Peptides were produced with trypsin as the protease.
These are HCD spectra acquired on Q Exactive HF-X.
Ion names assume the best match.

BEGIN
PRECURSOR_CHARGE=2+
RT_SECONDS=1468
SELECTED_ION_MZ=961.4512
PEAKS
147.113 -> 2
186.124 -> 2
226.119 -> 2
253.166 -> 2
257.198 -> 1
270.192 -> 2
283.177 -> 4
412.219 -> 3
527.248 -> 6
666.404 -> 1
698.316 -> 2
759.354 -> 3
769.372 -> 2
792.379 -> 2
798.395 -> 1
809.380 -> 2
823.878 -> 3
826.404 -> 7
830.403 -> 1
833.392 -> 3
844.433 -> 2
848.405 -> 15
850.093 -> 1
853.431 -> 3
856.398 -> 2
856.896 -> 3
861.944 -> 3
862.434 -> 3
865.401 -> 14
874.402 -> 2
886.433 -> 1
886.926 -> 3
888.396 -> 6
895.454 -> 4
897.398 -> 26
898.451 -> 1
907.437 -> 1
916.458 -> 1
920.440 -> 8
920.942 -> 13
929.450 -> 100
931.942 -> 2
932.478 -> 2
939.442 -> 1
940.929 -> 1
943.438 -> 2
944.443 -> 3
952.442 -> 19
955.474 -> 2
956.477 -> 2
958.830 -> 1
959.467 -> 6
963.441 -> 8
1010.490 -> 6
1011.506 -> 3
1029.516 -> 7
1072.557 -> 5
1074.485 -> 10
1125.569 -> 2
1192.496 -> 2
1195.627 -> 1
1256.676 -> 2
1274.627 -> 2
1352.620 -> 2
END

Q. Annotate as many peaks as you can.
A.
y1	147.113
y7	848.405
y8	963.441
y10	1192.496
b2	270.192
b7	844.433
b8	959.467
b9	1074.485
b13(2+)	759.354
b14(2+)	823.878
b15(2+)	888.396
y7-H2O	830.403
b2-NH3	253.166
b9-CH4SO	1010.490
precursor-CH4SO(2+)	929.450
precursor-H2O(2+)	952.442

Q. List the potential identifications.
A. LRIAM(+15.99)ENDDGRTEEEK
Posterior probability: 0.99